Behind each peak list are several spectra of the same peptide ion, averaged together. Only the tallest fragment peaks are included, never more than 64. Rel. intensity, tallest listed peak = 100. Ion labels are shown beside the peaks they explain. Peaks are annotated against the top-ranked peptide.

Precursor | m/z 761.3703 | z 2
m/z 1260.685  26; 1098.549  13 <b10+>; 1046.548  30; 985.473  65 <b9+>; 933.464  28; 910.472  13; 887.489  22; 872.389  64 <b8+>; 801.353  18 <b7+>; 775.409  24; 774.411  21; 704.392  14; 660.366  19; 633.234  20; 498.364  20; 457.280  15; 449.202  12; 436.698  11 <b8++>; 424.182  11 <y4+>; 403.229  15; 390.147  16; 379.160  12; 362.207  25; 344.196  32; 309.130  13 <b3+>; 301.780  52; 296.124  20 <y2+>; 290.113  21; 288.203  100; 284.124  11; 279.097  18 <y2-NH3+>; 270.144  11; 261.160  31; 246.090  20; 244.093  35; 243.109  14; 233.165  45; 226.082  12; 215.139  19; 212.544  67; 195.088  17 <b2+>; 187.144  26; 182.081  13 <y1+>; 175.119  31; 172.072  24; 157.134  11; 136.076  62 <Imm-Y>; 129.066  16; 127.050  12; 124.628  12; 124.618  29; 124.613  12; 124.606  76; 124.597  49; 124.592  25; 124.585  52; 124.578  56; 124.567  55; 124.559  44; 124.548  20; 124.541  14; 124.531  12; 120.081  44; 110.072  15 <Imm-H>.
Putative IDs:
  GHNYSLEALLAGNY, probability 99%
Formula: C68H100N18O22; Cleavages seen: 8 of 13; Organism: Escherichia coli; Stretches of unproven order: G1-H2, Y4-E7, A11-G12

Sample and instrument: Material from Escherichia coli was analysed. The fragments were produced by HCD.